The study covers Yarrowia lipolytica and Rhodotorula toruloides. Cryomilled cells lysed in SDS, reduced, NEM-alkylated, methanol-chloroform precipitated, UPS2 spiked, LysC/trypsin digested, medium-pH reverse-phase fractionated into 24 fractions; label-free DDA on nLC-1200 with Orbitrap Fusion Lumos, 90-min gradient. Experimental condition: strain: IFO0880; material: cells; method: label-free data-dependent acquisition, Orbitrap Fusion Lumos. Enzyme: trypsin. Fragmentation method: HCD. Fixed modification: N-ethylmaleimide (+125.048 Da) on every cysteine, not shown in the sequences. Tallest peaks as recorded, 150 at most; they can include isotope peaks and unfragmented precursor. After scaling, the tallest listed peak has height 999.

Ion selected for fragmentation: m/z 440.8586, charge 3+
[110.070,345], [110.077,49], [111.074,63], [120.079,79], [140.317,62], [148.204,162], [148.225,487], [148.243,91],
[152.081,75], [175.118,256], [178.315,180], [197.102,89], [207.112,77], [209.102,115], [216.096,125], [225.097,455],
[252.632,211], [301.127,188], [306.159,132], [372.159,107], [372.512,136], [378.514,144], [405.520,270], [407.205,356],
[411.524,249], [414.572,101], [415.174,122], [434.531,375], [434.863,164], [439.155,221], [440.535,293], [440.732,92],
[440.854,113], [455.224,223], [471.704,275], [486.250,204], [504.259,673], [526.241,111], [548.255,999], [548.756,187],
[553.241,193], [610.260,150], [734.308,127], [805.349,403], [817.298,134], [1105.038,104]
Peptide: TNYHADDPTMR
Estimated probability: 99%
PTMs: none | Precursor mass error: -1.9 ppm | Share of listed intensity explained: 44% | Bonds covered: 9 of 10
Fragment annotation: 175.118 [y1]; 306.159 [y2]; 407.205 [y3]; 504.259 [y4]; 252.632 [y4^2+]; 734.308 [y6]; 805.349 [y7]; 471.704 [y8^2+]; 553.241 [y9^2+]; 610.260 [y10^2+]; 216.096 [b2]; 817.298 [b7]; 486.250 [y4-H2O]; 440.854 [p^3+]; 209.102 [HA internal]; 301.127 [YH internal]; 439.155 [HADD internal]; 110.070 [Imm-H]; 111.074 [Imm-H 13C]